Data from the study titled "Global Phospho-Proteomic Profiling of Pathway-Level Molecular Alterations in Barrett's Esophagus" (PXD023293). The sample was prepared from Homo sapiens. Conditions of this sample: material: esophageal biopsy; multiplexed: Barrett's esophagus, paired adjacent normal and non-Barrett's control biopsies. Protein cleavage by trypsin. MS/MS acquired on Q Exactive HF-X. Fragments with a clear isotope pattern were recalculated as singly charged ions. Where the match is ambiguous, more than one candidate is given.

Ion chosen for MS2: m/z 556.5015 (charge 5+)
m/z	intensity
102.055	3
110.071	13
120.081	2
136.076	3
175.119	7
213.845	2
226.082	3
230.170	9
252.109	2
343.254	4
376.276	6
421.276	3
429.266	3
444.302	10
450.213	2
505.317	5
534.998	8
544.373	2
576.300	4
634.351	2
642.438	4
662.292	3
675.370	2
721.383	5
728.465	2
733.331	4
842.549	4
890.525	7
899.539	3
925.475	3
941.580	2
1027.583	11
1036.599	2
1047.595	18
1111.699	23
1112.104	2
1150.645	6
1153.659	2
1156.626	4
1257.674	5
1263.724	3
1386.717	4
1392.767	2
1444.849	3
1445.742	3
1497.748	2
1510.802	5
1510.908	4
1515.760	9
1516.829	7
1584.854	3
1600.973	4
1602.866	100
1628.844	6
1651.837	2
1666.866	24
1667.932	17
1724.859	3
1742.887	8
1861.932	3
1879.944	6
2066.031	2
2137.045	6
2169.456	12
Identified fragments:
102.055 → imm(E)
110.071 → imm(H)
175.119 → y_1
230.170 → cleaved tag
343.254 → b_1
444.302 → b_2
642.438 → b_4
890.525 → y_5
899.539 → b_7
1027.583 → y_6
1036.599 → b_8
1150.645 → b_9
1156.626 → y_7
1257.674 → y_8
1263.724 → b_10
1386.717 → y_9
1392.767 → b_11
1497.748 → y_10-H2O
1515.760 → y_10
1628.844 → y_11
1742.887 → y_12
1861.932 → y_13-H2O
1879.944 → y_13
2137.045 → y_16
Sequence: (+229.16)-ITVVAGEHNIEETEHTEQK(+229.16)R [99%]
Modifications: a TMT 6/10/11-plex tag on the N-terminus and a TMT 6/10/11-plex tag on K19; Formula: C113[13C]8H198N32[15N]2O40; Bond coverage: 13 of 19; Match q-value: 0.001; Protein: Coagulation factor IX (F9, P00740); Taxon: Homo sapiens